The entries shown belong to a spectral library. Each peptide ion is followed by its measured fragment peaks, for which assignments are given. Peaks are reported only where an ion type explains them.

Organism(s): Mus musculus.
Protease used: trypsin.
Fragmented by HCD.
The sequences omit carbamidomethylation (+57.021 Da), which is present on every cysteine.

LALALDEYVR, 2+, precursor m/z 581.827
84.0450 5 imm. E-H2O
86.0970 100 imm. L/I
88.0400 3 imm. D
102.0555 4 imm. E
136.0758 9 imm. Y
157.1336 22 a2
158.0921 3 y1-NH3
175.1192 19 y1
185.1288 27 b2
256.1663 3 ALA internal
298.2127 7 b3
437.2521 3 y3
566.2934 9 y4
681.3207 10 y5
794.4047 14 y6
865.4427 16 y7
978.5262 8 y8
1049.5638 4 y9
Confidence: very high, 99%

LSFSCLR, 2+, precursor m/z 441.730
86.0970 100 imm. L/I
112.0874 1 imm. R-NH3
120.0811 30 imm. F
133.0434 1 imm. C(cam)
158.0927 2 y1-NH3
173.1286 20 a2
175.1192 8 y1
183.1129 2 b2-H2O
201.1233 8 b2
207.1129 6 SF-CO internal
235.1073 2 SF internal
271.1771 2 y2-NH3
288.2027 2 y2
448.2324 3 y3
535.2659 12 y4
682.3345 11 y5
769.3660 10 y6
Confidence: very high, 99%

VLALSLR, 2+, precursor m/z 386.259
60.0454 2 imm. S
72.0816 93 imm. V
86.0971 100 imm. L/I
157.1337 9 LA-CO internal
158.0927 5 y1-NH3
173.1287 7 LS-CO internal
175.1191 19 y1
185.1286 6 LA internal
185.1652 70 a2
201.1239 10 LS internal
213.1601 23 b2
271.1783 5 y2-NH3
272.1609 6 ALS internal
284.1971 2 b3
288.2036 2 y2
358.2079 2 y3-NH3
375.2358 10 y3
488.3210 16 y4
542.3321 2 y5-NH3
559.3570 67 y5
672.4411 11 y6
Confidence: very high, 99%

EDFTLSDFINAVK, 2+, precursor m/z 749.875
120.0811 100 imm. F
129.1025 8 y1-H2O
130.0865 9 y1-NH3
147.1129 18 y1
186.0886 5 NA internal
187.1443 9 TL-CO internal
197.1288 5 TL-H2O internal
201.1235 5 LS internal
215.1391 7 TL internal
217.0818 11 a2
221.1284 16 FT-CO internal
227.0663 22 b2-H2O
228.1342 3 IN internal
231.1131 16 FT-H2O internal
235.1074 5 DF-CO internal
245.0766 47 b2
246.1813 9 y2
249.1235 14 FT internal
263.1027 6 DF internal
285.1561 7 NAV internal
299.1720 6 INA internal
317.2184 12 y3
350.1346 10 SDF internal
364.1507 5 a3
374.1344 11 b3-H2O
375.2023 4 FIN internal
392.1453 9 b3
414.2359 7 y4-NH3
431.2627 26 y4
446.2413 5 FINA internal
463.2188 7 LSDF internal
475.1826 28 b4-H2O
493.1928 5 b4
544.3453 9 y5
588.2648 3 b5-H2O
691.4145 17 y6
806.4408 15 y7
893.4734 60 y8
1006.5587 25 y9
1107.6067 14 y10
Confidence: very high, 99%

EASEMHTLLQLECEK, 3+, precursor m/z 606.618
129.1025 100 y1-H2O
130.0865 28 y1-NH3
133.0431 16 imm. C(cam)
147.1129 46 y1
173.0922 65 a2
183.0768 25 b2-H2O
197.1288 22 TL-H2O internal
199.0715 23 SE-H2O internal
201.0877 16 b2
214.1550 13 LQ-CO internal
215.1391 14 TL internal
217.0820 21 SE internal
239.1138 16 HT internal
242.1498 19 LQ internal
243.1339 12 LE internal
258.1448 27 y2-H2O
269.1070 24 MH internal
272.0703 11 EC-H2O internal
276.1568 20 y2
290.0810 29 EC internal
370.1551 12 MHT internal
394.6838 16 y6-H2O²⁺
399.1509 15 b4-H2O
403.1624 11 LEC internal
436.1864 76 y3
547.2183 36 y4-H2O
565.2280 57 y4
626.8228 11 y10-H2O²⁺
667.2496 30 b6-H2O
678.3132 89 y5
768.2982 71 b7-H2O
788.3586 17 y6-H2O
789.3458 66 y6-NH3
806.3717 32 y6
881.3820 52 b8-H2O
919.4512 27 y7
994.4671 23 b9-H2O
1032.5439 11 y8
1133.5913 16 y9
Confidence: very high, 99%

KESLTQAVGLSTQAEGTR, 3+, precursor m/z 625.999
175.1193 50 y1
228.1340 15 AVG internal
258.1444 16 b2
270.1811 16 VGL internal
333.1882 50 y3
335.1819 21 b6-H2O²⁺
379.7054 15 b7²⁺
462.2318 38 y4
533.2686 85 y5
644.3002 20 y6-NH3
661.3230 54 y6
687.3671 32 b6
740.3979 16 b7-H2O
758.4032 68 b7
762.3743 60 y7
849.4061 100 y8
857.4761 20 b8
914.4959 54 b9
944.4736 20 y9-H2O
962.4871 17 y9
1019.5132 88 y10
Confidence: very high, 99%